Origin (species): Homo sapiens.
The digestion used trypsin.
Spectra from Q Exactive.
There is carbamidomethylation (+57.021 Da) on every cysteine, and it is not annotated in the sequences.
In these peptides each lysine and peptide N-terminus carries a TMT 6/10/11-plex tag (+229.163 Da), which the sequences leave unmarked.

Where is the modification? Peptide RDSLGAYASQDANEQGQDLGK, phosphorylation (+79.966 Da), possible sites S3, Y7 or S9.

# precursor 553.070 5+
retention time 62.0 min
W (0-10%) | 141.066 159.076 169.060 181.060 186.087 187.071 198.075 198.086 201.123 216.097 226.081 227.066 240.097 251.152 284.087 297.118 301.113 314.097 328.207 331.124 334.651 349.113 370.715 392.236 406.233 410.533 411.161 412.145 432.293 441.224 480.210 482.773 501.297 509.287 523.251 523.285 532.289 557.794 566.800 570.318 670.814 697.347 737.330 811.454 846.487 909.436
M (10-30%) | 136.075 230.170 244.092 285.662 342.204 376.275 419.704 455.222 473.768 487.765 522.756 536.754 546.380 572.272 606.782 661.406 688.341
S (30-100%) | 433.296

The peptide is RDS(+79.97)LGAYASQDANEQGQDLGK, with the modification on S3. Take b3^2 at 334.651, b5^2 at 419.704 and b6^2 at 455.222: this evidence fits S3 and not Y7. Compatible with b6^2 at 455.222, b7^2 at 536.754 and b8^2 at 572.272: S3. Not compatible: S9.

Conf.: confident, 99%
Peak labels:
376.28: y1
433.30: y2
546.38: y3
661.41: y4
846.49: y6
501.30: b2
251.15: b2^2
334.65: b3^2
419.70: b5^2
909.44: b6
455.22: b6^2
536.75: b7^2
572.27: b8^2
737.33: b11^2
570.32: b3-H3PO4
285.66: b3-H3PO4^2
342.20: b4-H3PO4^2
370.72: b5-H3PO4^2
811.45: b6-H3PO4
406.23: b6-H3PO4^2
487.77: b7-H3PO4^2
523.29: b8-H3PO4^2
566.80: b9-H3PO4^2
606.78: b9-H2O^2
670.81: b10-H2O^2
688.34: b11-H3PO4^2
141.07: internal-AS-H2O
159.08: internal-AS
186.09: internal-AN
187.07: internal-DA
198.09: internal-SQ-H2O
216.10: internal-SQ
244.09: internal-QD
301.11: internal-DAN
331.12: internal-SQD
136.08: imm. Y
230.17: whole tag